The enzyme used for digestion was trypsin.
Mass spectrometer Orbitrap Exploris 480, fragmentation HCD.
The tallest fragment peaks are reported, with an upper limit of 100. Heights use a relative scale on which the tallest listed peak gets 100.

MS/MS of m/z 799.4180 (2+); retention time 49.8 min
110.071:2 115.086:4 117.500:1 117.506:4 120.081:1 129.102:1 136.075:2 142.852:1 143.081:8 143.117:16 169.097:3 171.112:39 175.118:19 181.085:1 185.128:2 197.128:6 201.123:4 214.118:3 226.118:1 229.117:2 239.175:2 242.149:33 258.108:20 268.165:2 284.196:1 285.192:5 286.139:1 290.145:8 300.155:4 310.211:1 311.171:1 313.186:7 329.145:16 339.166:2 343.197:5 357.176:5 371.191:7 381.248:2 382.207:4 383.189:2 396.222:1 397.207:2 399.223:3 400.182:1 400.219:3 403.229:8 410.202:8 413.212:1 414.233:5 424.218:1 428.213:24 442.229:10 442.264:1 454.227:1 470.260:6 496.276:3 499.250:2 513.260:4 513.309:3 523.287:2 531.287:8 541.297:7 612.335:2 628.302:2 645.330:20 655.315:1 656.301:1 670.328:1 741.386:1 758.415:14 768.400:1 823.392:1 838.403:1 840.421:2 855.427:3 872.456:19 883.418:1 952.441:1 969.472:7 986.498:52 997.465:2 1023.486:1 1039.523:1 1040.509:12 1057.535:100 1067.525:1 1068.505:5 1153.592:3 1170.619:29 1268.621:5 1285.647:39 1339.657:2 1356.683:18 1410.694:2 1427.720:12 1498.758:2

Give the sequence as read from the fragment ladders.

With m/z 799.4180 and charge 2+, the precursor has a neutral mass of 1596.821 Da.

y fragments, read from the C-terminus, starting with one water and one proton (19.018):
y1 175.118: +156.100 = R
y2 290.145: +115.027 = D
y3 403.229: +113.084 = L/I
y4 531.287: +128.058 = Q
y5 645.330: +114.043 = N
y6 758.415: +113.085 = L/I
y7 872.456: +114.041 = N
y8 986.498: +114.042 = N
y9 1057.535: +71.037 = A
y10 1170.619: +113.084 = L/I
y11 1285.647: +115.028 = D
y12 1356.683: +71.036 = A
y13 1427.720: +71.037 = A
y14 1498.758: +71.038 = A
MH+ minus the last y ion: 99.07 = V

With a proton (1.007) as the starting point, the b ladder from the N-terminus reads:
b2 171.112: +170.105 = a gap that fits A + V, or G + L/I (order open)
b3 242.149: +71.037 = A
b4 313.186: +71.037 = A
b5 428.213: +115.027 = D
b6 541.297: +113.084 = L/I
b7 612.335: +71.038 = A
b9 840.421: +228.086 = a gap that fits M + P, or N + N (order open)

The matching peptide is VAAADIANNLNQLDR; 1596.822 Da is its calculated mass. These steps cannot tell L from I.

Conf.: 0.99
Identified fragments: internal AA-CO (115.086); internal AA (143.081); a2 (143.117); b2 (171.112); y1 (175.118); internal IA (185.128); internal DI-CO (201.123); internal AAA (214.118); internal DI (229.117); b3 (242.149); internal AAD (258.108); a4 (285.192); y2 (290.145); internal ADI (300.155); b4 (313.186); internal AAAD (329.145); internal QLD (357.176); internal AADI (371.191); a5 (400.219); y3 (403.229); b5-H2O (410.202); internal IANN (413.212); b5 (428.213); b6-H2O (523.287); y4 (531.287); b6 (541.297); b7 (612.335); y5-NH3 (628.302); y5 (645.330); y12-NH3^2 (670.328); y6-NH3 (741.386); y6 (758.415); b9-NH3 (823.392); b9 (840.421); y7-NH3 (855.427); y7 (872.456); y8-NH3 (969.472); y8 (986.498); y9-H2O (1039.523); y9-NH3 (1040.509); y9 (1057.535); y10-NH3 (1153.592); y10 (1170.619); y11-NH3 (1268.621); y11 (1285.647); y12-NH3 (1339.657); y12 (1356.683); y13-NH3 (1410.694); y13 (1427.720); y14 (1498.758)